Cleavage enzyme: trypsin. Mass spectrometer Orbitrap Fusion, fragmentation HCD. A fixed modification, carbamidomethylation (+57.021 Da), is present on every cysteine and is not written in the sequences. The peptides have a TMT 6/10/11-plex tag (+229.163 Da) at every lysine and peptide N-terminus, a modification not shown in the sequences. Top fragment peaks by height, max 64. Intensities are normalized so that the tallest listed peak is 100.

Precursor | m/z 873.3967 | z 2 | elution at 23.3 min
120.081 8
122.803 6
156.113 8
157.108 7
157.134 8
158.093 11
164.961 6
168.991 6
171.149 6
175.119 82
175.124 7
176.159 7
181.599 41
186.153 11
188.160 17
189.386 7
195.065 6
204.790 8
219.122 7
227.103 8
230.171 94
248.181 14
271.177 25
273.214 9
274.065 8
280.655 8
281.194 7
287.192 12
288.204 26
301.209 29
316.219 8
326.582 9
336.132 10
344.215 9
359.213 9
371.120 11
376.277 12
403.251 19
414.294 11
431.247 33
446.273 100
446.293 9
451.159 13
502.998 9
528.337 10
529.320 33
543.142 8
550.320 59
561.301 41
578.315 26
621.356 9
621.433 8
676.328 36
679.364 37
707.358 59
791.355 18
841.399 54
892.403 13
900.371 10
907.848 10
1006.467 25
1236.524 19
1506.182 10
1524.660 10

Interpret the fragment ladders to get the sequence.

The precursor is at m/z 873.3967, its charge is 2+, and its neutral mass is 1744.779 Da.

y series | from C-terminus | start H2O + H+ (19.018):
y1 175.119: +156.101 = R
y2 288.204: +113.085 = L/I
y4 446.273: +158.069 = a gap consistent with A + S, or G + T
y5 561.301: +115.028 = D
y6 676.328: +115.027 = D
y7 791.355: +115.027 = D
y8 892.403: +101.048 = T
Delta mass, final y ion to intact peptide (MH+): 853.38 = an unread stretch

b ladder, starting at 1.007 for a proton, read from the N-terminus:
b1 287.192: +286.185 = G with the terminal +229.16
b2 344.215: +57.023 = G
b3 431.247: +87.032 = S
b4 578.315: +147.068 = F
b5 707.358: +129.043 = E

Across the two ladders, b 707.358 to the complement of y 892.403: 147.03 = M(+15.99)

Putting the steps together: GGSFEM[Oxidation]TDDD[158.069]LR. This is not a full sequence. Read L as L or I.

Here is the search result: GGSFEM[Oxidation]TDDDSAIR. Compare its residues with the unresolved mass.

Gap 158.069 -> SA (158.069)
Total: 1744.778 Da calculated, 1744.779 Da from the precursor.

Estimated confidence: confident
Peak assignments: y1 175.12 | y2 288.20 | y4 446.27 | y5 561.30 | y6 676.33 | y7 791.36 | y8 892.40 | b1 287.19 | b2 344.22 | b3 431.25 | b4 578.32 | b5 707.36 | y1-H2O 157.11 | y1-NH3 158.09 | y2-NH3 271.18 | b8-CH4SO 1006.47 | b10-CH4SO 1236.52 | a2 316.22 | a3 403.25 | a4 550.32 | a5 679.36 | parent-CH4SO^2 841.40 | imm(F) 120.08 | whole tag 230.17